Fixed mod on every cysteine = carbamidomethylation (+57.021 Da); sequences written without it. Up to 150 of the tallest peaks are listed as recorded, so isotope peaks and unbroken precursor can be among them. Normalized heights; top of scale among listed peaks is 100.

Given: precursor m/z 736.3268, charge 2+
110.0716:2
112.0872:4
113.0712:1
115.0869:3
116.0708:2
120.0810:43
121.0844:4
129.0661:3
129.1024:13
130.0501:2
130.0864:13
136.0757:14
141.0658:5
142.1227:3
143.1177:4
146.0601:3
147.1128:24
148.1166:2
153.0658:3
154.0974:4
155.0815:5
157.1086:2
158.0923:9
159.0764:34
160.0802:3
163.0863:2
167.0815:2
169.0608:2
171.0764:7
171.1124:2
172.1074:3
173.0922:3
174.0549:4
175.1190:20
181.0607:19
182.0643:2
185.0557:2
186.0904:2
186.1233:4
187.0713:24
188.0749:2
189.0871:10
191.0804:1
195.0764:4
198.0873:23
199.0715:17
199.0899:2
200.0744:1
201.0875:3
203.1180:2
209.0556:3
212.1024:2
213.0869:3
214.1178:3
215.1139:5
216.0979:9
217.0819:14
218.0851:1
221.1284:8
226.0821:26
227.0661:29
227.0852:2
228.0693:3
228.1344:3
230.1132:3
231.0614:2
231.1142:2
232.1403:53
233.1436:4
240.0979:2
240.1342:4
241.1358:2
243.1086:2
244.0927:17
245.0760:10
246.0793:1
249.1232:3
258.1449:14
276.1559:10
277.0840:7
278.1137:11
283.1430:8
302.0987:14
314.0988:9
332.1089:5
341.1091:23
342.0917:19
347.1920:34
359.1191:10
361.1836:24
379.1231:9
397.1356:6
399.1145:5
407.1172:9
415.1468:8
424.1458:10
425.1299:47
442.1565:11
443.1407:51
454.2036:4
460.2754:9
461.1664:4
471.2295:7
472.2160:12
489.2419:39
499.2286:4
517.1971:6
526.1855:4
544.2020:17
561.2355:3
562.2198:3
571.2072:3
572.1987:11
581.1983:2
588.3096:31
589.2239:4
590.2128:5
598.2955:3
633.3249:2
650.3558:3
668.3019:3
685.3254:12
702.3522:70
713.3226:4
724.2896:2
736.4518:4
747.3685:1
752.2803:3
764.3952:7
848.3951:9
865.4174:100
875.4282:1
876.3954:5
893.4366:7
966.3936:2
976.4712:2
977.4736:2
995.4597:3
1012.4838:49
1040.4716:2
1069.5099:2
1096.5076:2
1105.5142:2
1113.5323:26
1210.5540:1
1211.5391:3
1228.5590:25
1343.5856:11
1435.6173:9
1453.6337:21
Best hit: QDDTFYNVQEGR
Chance of being right: 99%
PTMs: none
Calculated mass: 1470.6375 Da
Cleavages seen: 11 of 11
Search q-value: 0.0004
Precursor neutral mass: 1470.639 Da
Order taken from the database: none
Interpreted peaks: 112.0872 Imm-R-NH3, 120.0810 Imm-F, 121.0844 Imm-F isotope, 136.0757 Imm-Y, 157.1086 y1-H2O, 158.0923 y1-NH3, 159.0764 int(EG-CO), 160.0802 int(EG-CO) isotope, 169.0608 int(EG-H2O), 175.1190 y1, 186.1233 int(NV-CO), 187.0713 int(EG), 188.0749 int(EG) isotope, 189.0871 int(DT-CO), 199.0715 int(DT-H2O), 200.0744 int(DT-H2O) isotope, 214.1178 int(NV), 215.1139 y2-NH3, 216.0979 a2, 217.0819 int(DT), 218.0851 int(DT) isotope, 221.1284 int(TF-CO), 226.0821 b2-H2O, 227.0661 b2-NH3, 227.0852 b2-H2O isotope, 228.0693 b2-NH3 isotope, 228.1344 int(VQ), 231.0614 int(DD), 231.1142 int(TF-H2O), 232.1403 y2, 233.1436 y2 isotope, 244.0927 b2, 249.1232 int(TF), 278.1137 int(YN), 314.0988 int(DDT-H2O), 332.1089 int(DDT), 341.1091 b3-H2O, 342.0917 b3-NH3, 359.1191 b3, 361.1836 y3, 442.1565 b4-H2O, 443.1407 b4-NH3, 471.2295 y4-H2O, 472.2160 y4-NH3, 489.2419 y4, 588.3096 y5, 589.2239 b5-H2O, 590.2128 b5-NH3, 685.3254 y6-NH3, 702.3522 y6, 848.3951 y7-NH3, 865.4174 y7, 995.4597 y8-NH3, 1012.4838 y8, 1096.5076 y9-NH3, 1113.5323 y9, 1210.5540 y10-H2O, 1211.5391 y10-NH3, 1228.5590 y10, 1343.5856 y11

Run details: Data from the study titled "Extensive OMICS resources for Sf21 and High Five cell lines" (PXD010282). Organisms in this study: Spodoptera frugiperda and Trichoplusia ni. The digest was prepared with trypsin. Fragments with a clear isotope pattern were recalculated as singly charged ions.